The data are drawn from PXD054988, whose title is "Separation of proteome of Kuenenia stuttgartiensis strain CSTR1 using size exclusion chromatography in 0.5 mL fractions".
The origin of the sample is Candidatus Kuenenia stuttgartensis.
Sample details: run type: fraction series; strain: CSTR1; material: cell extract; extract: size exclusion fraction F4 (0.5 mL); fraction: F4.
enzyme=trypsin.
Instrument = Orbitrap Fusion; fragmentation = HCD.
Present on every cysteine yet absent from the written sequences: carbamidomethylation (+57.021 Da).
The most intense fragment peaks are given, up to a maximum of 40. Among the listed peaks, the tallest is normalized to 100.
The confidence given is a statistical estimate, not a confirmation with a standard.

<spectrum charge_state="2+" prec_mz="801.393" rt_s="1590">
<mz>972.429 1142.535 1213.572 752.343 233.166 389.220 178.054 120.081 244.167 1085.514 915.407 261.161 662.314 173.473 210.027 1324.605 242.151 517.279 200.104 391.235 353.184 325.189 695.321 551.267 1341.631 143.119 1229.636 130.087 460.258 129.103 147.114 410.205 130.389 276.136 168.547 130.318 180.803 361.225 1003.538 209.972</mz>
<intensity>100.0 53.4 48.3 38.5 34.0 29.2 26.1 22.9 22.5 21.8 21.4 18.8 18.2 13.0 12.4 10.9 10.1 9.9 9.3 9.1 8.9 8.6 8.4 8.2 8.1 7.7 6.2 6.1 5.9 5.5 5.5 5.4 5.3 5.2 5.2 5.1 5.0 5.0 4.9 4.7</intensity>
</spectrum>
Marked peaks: [(147.11, "y1"), (244.17, "y2"), (391.24, "y3"), (551.27, "y4"), (695.32, "y6"), (752.34, "y7"), (915.41, "y8"), (972.43, "y9"), (1085.51, "y10"), (1142.54, "y11"), (1213.57, "y12"), (1341.63, "y13"), (261.16, "b2"), (389.22, "b3"), (460.26, "b4"), (517.28, "b5"), (129.10, "y1-H2O"), (130.09, "y1-NH3"), (1324.61, "y13-NH3"), (662.31, "y13-H2O²⁺"), (233.17, "a2"), (361.23, "a3"), (200.10, "internal QA"), (242.15, "internal LQ"), (120.08, "Imm-F")]
Peptide: FLQAGIGYGGSCFPK
Conf.: confident
Modifications: only the fixed ones
Chemical formula: C74H108N18O20S
Calculated mass: 1600.7708 Da
Bonds covered: 12 of 14
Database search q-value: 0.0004
Measured neutral mass: 1600.771 Da
Stretches of unproven order: F1-L2, G10-S11